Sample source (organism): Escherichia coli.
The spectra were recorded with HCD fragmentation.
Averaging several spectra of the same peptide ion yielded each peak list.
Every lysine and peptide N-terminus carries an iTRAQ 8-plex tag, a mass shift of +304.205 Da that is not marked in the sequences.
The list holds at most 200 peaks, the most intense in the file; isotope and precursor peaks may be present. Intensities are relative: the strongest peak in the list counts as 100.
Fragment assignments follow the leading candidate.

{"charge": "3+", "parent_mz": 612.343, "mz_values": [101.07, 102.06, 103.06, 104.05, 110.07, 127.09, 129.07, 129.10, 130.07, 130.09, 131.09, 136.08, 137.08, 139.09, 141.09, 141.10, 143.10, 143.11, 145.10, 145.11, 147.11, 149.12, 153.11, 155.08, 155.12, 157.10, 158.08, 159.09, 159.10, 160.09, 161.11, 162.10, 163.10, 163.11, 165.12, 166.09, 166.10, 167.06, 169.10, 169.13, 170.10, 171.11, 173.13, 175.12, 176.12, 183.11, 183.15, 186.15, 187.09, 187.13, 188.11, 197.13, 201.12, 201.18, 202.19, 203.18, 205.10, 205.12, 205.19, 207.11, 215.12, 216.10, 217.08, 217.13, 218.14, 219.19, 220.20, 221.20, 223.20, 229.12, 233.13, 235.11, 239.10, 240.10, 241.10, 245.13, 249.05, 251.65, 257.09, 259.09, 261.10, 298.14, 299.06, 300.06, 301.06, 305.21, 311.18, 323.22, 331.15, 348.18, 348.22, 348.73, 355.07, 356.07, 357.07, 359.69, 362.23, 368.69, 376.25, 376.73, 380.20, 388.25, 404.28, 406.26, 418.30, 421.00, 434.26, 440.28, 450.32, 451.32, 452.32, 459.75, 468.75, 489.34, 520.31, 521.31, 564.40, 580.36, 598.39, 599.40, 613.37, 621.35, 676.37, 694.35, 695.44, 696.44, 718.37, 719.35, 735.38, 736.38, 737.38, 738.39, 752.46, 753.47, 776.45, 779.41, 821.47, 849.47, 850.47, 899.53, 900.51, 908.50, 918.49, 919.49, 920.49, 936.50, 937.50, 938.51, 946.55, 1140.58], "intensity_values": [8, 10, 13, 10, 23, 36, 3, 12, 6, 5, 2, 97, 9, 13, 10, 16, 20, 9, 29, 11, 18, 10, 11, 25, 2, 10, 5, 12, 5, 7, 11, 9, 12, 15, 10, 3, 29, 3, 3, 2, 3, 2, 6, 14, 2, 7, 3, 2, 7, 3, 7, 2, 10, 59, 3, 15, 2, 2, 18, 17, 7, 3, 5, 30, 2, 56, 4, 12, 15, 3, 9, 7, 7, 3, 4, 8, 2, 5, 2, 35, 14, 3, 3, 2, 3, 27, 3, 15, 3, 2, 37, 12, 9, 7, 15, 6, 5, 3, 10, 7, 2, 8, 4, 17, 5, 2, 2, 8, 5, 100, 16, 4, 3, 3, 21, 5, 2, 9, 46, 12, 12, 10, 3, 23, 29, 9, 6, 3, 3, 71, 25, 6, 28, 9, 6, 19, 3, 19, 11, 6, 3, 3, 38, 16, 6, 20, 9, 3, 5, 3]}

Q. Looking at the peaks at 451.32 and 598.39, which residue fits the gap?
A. The step is 147.07; phenylalanine (F) has residue mass 147.07 and matches it.

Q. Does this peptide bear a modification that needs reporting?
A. No reportable modification.

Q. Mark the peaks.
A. 451.32 = y(1) +K | 598.39 = y(2) +F | 695.44 = y(3) +P | 348.22 = y(3)^2 | 752.46 = y(4) +G | 376.73 = y(4)^2 | 899.53 = y(5) +F | 406.26 = b(1) +T | 520.31 = b(2) +N | 621.35 = b(3) +T | 736.38 = b(4) +D | 849.47 = b(5) +L | 936.50 = b(6) +S | 1140.58 = b(8) +FG | 718.37 = b(4)-H2O | 719.35 = b(4)-NH3 | 918.49 = b(6)-H2O | 821.47 = a(5) | 908.50 = a(6) | 305.21 = cleaved tag | 348.73 = y(3)^2 isotope | 452.32 = y(1) isotope | 521.31 = b(2) isotope | 599.40 = y(2) isotope | 696.44 = y(3) isotope | 737.38 = b(4) isotope | 738.39 = b(4) 2nd isotope | 753.47 = y(4) isotope | 850.47 = b(5) isotope | 919.49 = b(6)-H2O isotope | 920.49 = b(6)-H2O 2nd isotope | 937.50 = b(6) isotope | 938.51 = b(6) 2nd isotope

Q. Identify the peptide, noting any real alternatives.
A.
- TNTDLSFGPFK	99%